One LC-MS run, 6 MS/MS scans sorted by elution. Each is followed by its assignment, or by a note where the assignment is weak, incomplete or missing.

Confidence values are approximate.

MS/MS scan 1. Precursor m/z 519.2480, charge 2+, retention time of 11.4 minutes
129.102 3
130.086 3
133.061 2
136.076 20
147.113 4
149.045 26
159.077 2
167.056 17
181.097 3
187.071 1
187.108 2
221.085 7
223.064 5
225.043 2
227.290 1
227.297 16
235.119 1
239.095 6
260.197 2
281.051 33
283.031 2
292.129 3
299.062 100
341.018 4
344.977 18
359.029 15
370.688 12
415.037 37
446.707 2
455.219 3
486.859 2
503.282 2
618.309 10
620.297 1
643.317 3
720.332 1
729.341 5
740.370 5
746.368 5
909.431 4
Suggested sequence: GAYQN(+0.98)NEIK
Reliability: 0.90
Alternative assignments: nothing close
Formula: C44H68N12O17; Share of listed intensity explained: 17%; Residues the ladder does not order: G1-A2, N6-E7
Peak labels: Imm-Y at 136.076 | y5 at 618.309 | y6-NH3 at 729.341 | y6 at 746.368 | y1 at 147.113 | y7 at 909.431 | b3 at 292.129 | y1-H2O at 129.102 | y1-NH3 at 130.086 | y7(2+) at 455.219 | y2 at 260.197 | y7-NH3(2+) at 446.707 | y4 at 503.282

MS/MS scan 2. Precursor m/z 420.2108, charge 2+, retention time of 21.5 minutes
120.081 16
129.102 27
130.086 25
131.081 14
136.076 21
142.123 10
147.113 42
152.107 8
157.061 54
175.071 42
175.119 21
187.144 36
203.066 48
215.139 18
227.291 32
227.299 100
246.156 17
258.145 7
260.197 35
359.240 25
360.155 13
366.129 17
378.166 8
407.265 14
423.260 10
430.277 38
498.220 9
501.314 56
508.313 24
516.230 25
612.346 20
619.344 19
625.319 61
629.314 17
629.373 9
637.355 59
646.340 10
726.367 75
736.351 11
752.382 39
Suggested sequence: SDETFLK
Reliability: 0.99
Alternative assignments: nothing close
Formula: C37H58N8O14; Share of listed intensity explained: 36%; Residues the ladder does not order: none
Peak labels: y5 at 637.355 | b2 at 203.066 | y1 at 147.113 | a2 at 175.071 | y6 at 752.382 | y2 at 260.197 | y1-H2O at 129.102 | y1-NH3 at 130.086 | y4 at 508.313 | y5-H2O at 619.344 | Imm-F at 120.081 | y3 at 407.265 | int ETF-H2O at 360.155 | int ETF at 378.166

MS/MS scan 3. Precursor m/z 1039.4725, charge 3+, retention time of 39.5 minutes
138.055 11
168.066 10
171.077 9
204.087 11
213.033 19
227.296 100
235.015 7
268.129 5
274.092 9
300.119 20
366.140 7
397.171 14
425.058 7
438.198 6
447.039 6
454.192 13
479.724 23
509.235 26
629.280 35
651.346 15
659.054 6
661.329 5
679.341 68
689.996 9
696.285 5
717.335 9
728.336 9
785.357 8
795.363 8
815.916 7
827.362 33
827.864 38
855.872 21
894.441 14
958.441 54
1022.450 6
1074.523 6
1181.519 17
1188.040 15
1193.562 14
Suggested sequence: GLP(+15.99)GP(+15.99)PGAP(+15.99)GPQGFQGPP(+15.99)GEP(+15.99)GEP(+15.99)GASGPM(+15.99)GPR
Reliability: 0.20
Alternative assignments: GLP(+15.99)GPP(+15.99)GAP(+15.99)GPQGFQGP(+15.99)PGEP(+15.99)GEP(+15.99)GASGPM(+15.99)GPR - 0.20
Localization is not certain.
Peak labels (top candidate): b8 at 679.341 | y10 at 958.441 | y17(2+)+i at 827.864 | y13(2+) at 629.280 | y17(2+) at 827.362 | int P(+15.99)GP(+15.99)PGA at 509.235 | y10(2+) at 479.724 | y18(2+) at 855.872 | int P(+15.99)GE at 300.119 | a8 at 651.346 | int PP(+15.99)GE at 397.171 | y10-CH4SO at 894.441 | y7 at 717.335 | y17-CH4SO(2+) at 795.363 | int P(+15.99)GP(+15.99)PG at 438.198 | b12 at 1074.523 | b8-H2O at 661.329 | int GP(+15.99)P at 268.129

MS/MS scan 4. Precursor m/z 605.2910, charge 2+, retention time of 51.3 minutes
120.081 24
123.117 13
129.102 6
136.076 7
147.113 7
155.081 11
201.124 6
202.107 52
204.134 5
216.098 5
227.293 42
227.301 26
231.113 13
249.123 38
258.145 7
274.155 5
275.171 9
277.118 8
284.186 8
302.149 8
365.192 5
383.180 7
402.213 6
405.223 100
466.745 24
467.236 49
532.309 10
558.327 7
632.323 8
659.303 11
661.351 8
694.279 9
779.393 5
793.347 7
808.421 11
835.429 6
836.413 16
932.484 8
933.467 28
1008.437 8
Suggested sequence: EFPGFLEN(+0.98)QK
Reliability: 0.90
Alternative assignments: nothing close
Formula: C56H80N12O18; Share of listed intensity explained: 35%; Residues the ladder does not order: E1-F2, L6-N8
Peak labels: y8(2+) at 467.236 | a2 at 249.123 | y8 at 933.467 | Imm-F at 120.081 | y7 at 836.413 | int PGFLEN(+0.98) at 659.303 | y2 at 275.171 | b2 at 277.118 | int FPG at 302.149 | y5 at 632.323 | y1 at 147.113 | y2-NH3 at 258.145 | y1-H2O at 129.102 | y6 at 779.393

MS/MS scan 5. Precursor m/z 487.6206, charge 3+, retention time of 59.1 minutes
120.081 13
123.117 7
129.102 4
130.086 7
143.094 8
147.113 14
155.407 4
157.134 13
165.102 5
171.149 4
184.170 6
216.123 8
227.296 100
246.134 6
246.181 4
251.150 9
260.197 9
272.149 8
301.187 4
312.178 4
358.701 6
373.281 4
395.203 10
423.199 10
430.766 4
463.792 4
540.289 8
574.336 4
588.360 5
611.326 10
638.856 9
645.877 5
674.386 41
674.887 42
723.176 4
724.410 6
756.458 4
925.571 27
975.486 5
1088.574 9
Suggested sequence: IGDLHPQIVN(+0.98)LLK
Reliability: 0.75
Alternative assignments: IGDLHPQ(+0.98)IVNLLK - 0.20
Localization is not certain.
Peak labels (top candidate): y12(2+)+i at 674.887 | y12(2+) at 674.386 | y8 at 925.571 | y1 at 147.113 | int GDLH at 423.199 | y2 at 260.197 | b10 at 1088.574 | y1-NH3 at 130.086 | y10(2+) at 588.360 | y11(2+) at 645.877 | y1-H2O at 129.102 | y3 at 373.281

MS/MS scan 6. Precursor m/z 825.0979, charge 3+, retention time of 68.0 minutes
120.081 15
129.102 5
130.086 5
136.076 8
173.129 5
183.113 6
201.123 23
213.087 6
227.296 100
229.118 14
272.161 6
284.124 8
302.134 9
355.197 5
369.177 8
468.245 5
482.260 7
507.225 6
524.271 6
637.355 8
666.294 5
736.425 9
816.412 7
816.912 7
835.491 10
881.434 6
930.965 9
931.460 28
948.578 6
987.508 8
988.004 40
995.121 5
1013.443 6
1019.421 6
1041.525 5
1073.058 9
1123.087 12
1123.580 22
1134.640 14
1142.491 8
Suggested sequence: EVTGIITQGARN(+0.98)FGSVQFVASYK
Reliability: 0.40
Alternative assignments: EVTGIITQGARNFGSVQ(+0.98)FVASYK - 0.10
Localization is not certain.
Peak labels (top candidate): a2 at 201.123 | y21(2+)+i at 1123.580 | Imm-F at 120.081 | b2 at 229.118 | y21(2+) at 1123.087 | y17(2+) at 930.965 | y18(2+) at 987.508 | b4-H2O at 369.177 | Imm-Y at 136.076 | b5-H2O at 482.260 | int TGI at 272.161 | y4 at 468.245 | y1-H2O at 129.102 | y1-NH3 at 130.086

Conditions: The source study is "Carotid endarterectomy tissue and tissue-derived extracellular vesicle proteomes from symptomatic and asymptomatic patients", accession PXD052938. The material is from Homo sapiens. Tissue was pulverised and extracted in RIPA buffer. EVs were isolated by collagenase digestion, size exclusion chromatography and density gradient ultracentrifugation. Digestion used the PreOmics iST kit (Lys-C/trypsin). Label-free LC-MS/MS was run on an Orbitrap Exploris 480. Enzyme: trypsin. Instrument = Orbitrap Exploris 480; fragmentation = HCD.